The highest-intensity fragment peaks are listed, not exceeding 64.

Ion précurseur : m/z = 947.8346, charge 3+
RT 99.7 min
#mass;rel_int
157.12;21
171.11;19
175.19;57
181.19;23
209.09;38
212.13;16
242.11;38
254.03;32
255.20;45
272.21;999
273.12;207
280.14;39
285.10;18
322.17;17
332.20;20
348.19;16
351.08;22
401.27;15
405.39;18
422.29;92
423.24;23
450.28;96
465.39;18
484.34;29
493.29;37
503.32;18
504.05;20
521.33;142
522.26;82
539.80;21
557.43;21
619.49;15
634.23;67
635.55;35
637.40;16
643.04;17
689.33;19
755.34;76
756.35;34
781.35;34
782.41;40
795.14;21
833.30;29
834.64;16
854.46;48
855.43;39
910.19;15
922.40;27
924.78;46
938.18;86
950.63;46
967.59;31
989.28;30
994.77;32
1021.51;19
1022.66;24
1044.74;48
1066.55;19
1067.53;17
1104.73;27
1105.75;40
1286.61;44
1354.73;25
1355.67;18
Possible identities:
  VAAAHAIFSVVGDDLGVDHIVPSALDPR, high, 99%
Modifications: none
Theoretical neutral mass: 2840.4821 Da
Error: -0.0 ppm
Cleavages seen: 10 of 27
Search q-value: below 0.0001
Precursor neutral mass: 2840.482 Da
Residues the ladder does not order: V1-A2, A4-H5, S9-I20, P22-D26
Annotation: 175.19 -> y1, 272.21 -> y2, 755.34 -> y7, 854.46 -> y8, 171.11 -> b2, 242.11 -> b3, 450.28 -> b5, 521.33 -> b6, 634.23 -> b7, 781.35 -> b8, 994.77 -> b20²⁺, 255.20 -> y2-NH3, 422.29 -> a5, 493.29 -> a6, 938.18 -> y18²⁺ or b19²⁺, 756.35 -> y7 isotope

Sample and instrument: This one is from Mycolicibacterium smegmatis. The sample: material: whole cells; medium: Middlebrook 7H9; time: mid-exponential phase (OD600 0.8); genotype: wild type. Proteolytic enzyme: trypsin. The measurements were made on Orbitrap Fusion. Expect fragment mass errors of up to 0.5 m/z.